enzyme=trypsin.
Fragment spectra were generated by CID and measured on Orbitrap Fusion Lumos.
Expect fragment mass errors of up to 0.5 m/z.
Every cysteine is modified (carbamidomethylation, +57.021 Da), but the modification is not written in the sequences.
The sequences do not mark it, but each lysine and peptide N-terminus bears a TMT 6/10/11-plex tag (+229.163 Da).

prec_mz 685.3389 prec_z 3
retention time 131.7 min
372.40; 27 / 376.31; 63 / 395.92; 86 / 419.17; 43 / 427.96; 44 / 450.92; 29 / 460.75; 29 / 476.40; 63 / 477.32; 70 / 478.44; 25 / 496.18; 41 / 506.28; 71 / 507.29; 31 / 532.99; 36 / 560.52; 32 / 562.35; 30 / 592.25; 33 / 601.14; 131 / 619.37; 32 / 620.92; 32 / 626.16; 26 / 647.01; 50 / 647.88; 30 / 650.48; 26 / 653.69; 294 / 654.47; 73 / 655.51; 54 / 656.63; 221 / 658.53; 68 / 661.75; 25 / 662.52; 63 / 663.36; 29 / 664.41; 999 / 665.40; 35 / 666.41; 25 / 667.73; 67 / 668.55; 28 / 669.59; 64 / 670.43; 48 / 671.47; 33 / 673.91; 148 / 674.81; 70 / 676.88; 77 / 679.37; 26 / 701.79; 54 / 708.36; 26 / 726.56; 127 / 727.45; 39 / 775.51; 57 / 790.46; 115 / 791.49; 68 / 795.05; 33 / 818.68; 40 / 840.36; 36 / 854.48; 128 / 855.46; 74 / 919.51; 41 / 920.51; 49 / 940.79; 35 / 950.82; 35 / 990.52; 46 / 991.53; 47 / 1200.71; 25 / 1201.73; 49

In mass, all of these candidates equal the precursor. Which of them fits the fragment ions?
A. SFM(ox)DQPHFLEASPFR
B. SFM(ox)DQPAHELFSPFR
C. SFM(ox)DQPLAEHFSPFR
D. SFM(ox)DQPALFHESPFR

Answer: C

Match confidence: very high
Fragment annotation: y6++ 395.92, y3+ 419.17, y4+ 506.28, y4+ iso1 507.29, y10++ 601.14, y5+ 653.69, y11++ 664.41, b4-H2O+ 708.36, b4+ 726.56, b4+ iso1 727.45, y6+ 790.46, y6+ iso1 791.49, b5+ 854.48, b5+ iso1 855.46, y7+ 919.51, y8+ 990.52, y10+ 1200.71